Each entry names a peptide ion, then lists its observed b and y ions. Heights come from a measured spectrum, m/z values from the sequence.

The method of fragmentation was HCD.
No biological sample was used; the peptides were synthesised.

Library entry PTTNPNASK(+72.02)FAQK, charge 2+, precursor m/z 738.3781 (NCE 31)
  147.113(24) y1
  199.108(43) b2
  275.171(13) y2
  300.155(23) b3
  346.208(18) y3
  414.198(27) b4
  493.277(28) y4
  511.251(1) b5
  531.783(37) y9++
  588.804(1) y10++
  625.294(1) b6
  693.393(6) y5
  696.331(5) b7
  780.425(21) y6
  783.363(3) b8
  851.462(22) y7
  965.505(15) y8
  983.479(3) b9
  1062.558(100) y9
  1130.548(1) b10
  1176.601(16) y10
  1201.585(3) b11
  1277.648(19) y11
  1378.696(6) y12

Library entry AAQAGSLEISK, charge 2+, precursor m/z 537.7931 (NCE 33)
  143.081(26) b2
  147.113(100) y1
  234.145(24) y2
  271.140(32) b3
  295.181(2) y5++
  342.177(8) b4
  347.229(50) y3
  466.756(2) y9++
  476.271(26) y4
  502.275(2) y10++
  589.356(12) y5
  676.388(14) y6
  733.409(69) y7
  804.446(72) y8
  841.441(11) b9
  932.505(10) y9

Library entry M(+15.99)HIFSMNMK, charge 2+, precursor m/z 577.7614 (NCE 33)
  147.113(100) y1
  278.153(22) y2
  285.102(88) b2
  392.196(18) y3
  398.186(52) b3
  504.244(16) y8++
  523.237(18) y4
  610.269(33) y5
  632.286(14) b5
  757.337(96) y6
  870.421(81) y7
  877.370(21) b7

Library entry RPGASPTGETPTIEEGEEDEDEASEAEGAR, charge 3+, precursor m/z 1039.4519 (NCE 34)
  175.119(57) y1
  303.178(59) y3
  432.220(33) y4
  503.257(36) y5
  719.332(46) y7
  790.369(58) y8
  853.416(50) b9
  919.412(46) y9
  954.464(100) b10
  1034.438(70) y10
  1152.564(49) b12
  1163.481(31) y11
  1265.648(44) b13
  1278.508(46) y12
  1394.691(38) b14
  1407.551(48) y13
  1523.734(25) b15
  1593.615(44) y15

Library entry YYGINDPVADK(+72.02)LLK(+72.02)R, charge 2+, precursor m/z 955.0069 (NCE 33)
  175.119(40) y1
  327.134(19) b2
  375.235(7) y2
  384.155(34) b3
  488.319(10) y3
  592.356(7) y9++
  601.403(7) y4
  726.309(3) b6
  801.519(23) y5
  823.362(3) b7
  916.546(14) y6
  922.430(3) b8
  987.583(27) y7
  1086.652(8) y8
  1183.704(100) y9
  1298.731(19) y10
  1412.774(33) y11
  1534.779(6) b13
  1582.880(13) y13

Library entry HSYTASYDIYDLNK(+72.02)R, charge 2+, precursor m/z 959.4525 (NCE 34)
  175.119(45) y1
  225.098(100) b2
  375.235(7) y2
  388.162(15) b3
  489.209(9) b4
  489.278(6) y3
  497.272(24) y7++
  560.246(11) b5
  602.362(68) y4
  717.389(13) y5
  880.452(32) y6
  925.369(9) b8
  993.536(53) y7
  1038.453(4) b9
  1108.563(32) y8
  1271.627(26) y9
  1358.659(57) y10
  1429.696(48) y11
  1530.743(50) y12
  1693.807(52) y13
  1780.839(41) y14

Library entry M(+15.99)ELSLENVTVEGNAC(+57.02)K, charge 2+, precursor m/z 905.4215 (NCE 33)
  147.113(11) y1
  277.085(100) b2
  390.169(55) b3
  477.201(10) b4
  590.285(4) b5
  719.328(8) b6
  1333.642(3) y12

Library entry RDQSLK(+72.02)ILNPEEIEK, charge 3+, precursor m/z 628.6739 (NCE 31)
  147.113(87) y1
  272.135(19) b2
  372.692(25) y6++
  400.717(40) b6++
  457.259(15) b7++
  486.256(3) y8++
  487.226(9) b4
  518.282(14) y4
  600.310(28) b5
  619.349(13) b10++
  647.325(7) y5
  744.377(100) y6
  800.426(65) b6
  858.420(34) y7
  864.457(4) y14++
  913.510(38) b7
  971.504(31) y8
  1026.594(16) b8
  1084.589(11) y9

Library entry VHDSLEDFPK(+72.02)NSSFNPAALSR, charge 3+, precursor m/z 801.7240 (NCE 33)
  175.119(31) y1
  237.135(26) b2
  262.151(22) y2
  307.685(14) y6++
  352.162(14) b3
  364.706(3) y7++
  375.235(17) y3
  438.240(8) y8++
  439.194(10) b4
  446.272(16) y4
  517.309(12) y5
  552.278(12) b5
  614.362(100) y6
  681.320(15) b6
  721.333(4) b12++
  728.405(54) y7
  730.878(28) y13++
  796.347(56) b7
  875.473(50) y8
  943.416(94) b8
  962.505(52) y9
  979.450(6) b17++
  1040.468(8) b9
  1049.537(64) y10
  1163.580(71) y11
  1240.584(12) b10
  1354.627(7) b11
  1363.696(14) y12
  1460.749(7) y13